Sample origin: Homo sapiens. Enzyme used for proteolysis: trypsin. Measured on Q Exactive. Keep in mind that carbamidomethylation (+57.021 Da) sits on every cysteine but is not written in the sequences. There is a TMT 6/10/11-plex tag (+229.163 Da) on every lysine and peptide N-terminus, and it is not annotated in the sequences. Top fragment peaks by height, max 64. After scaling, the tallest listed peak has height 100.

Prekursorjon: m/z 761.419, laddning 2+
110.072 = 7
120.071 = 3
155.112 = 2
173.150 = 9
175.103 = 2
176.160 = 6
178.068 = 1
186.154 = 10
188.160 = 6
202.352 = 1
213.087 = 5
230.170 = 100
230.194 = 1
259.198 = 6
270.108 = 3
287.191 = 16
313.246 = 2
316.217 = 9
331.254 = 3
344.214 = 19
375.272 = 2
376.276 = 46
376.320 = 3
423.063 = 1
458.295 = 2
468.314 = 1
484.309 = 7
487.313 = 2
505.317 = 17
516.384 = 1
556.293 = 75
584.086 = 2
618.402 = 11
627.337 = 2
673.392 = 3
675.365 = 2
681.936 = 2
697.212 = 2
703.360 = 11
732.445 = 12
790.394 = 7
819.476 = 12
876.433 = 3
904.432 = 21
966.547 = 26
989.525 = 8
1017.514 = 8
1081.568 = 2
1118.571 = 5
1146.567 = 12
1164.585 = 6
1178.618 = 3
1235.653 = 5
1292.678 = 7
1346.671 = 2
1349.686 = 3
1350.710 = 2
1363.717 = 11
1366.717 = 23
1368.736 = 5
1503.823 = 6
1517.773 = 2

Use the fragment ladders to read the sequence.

The precursor has m/z 761.419 and charge 2+, which gives a neutral mass of 1520.823 Da.

y series, read from the C-terminus, starting from water plus a proton (19.018):
y1 376.276: +357.258 = K(+229.16)
y2 505.317: +129.041 = E
y3 618.402: +113.085 = L/I
y4 732.445: +114.043 = N
y5 819.476: +87.031 = S
y6 966.547: +147.071 = F
y7 1081.568: +115.021 = D
y8 1178.618: +97.050 = P
y9 1235.653: +57.035 = G
From the final y ion to the full peptide (MH+): 286.18 = G with the terminal +229.16

b ladder from the N-terminus, baseline proton = 1.007:
b1 287.191: +286.184 = G with the terminal +229.16
b2 344.214: +57.023 = G
b4 556.293: +212.079 = a gap (could be D + P, in either order)
b5 703.360: +147.067 = F
b6 790.394: +87.034 = S
b7 904.432: +114.038 = N
b8 1017.514: +113.082 = L/I
b9 1146.567: +129.053 = E
The last b ion falls 357.25 short of MH+ minus water, which corresponds to K(+229.16)

The matched peptide reads GGPDFSNLEK and has a calculated mass of 1520.824 Da. The ladders do not distinguish L from I.

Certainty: 0.99
Identified fragments: intact tag (230.170) | b4 (556.293) | y1 (376.276) | y6 (966.547) | b7 (904.432) | b2 (344.214) | y2 (505.317) | b1 (287.191) | y5 (819.476) | b9 (1146.567) | y4 (732.445) | y3 (618.402) | b5 (703.360) | a2 (316.217) | a8 (989.525) | b8 (1017.514) | b6 (790.394) | a1 (259.198) | y9 (1235.653) | internal PD (213.087) | a9 (1118.571) | y8 (1178.618) | internal GPD (270.108) | y7 (1081.568) | a5 (675.365) | y2-H2O (487.313)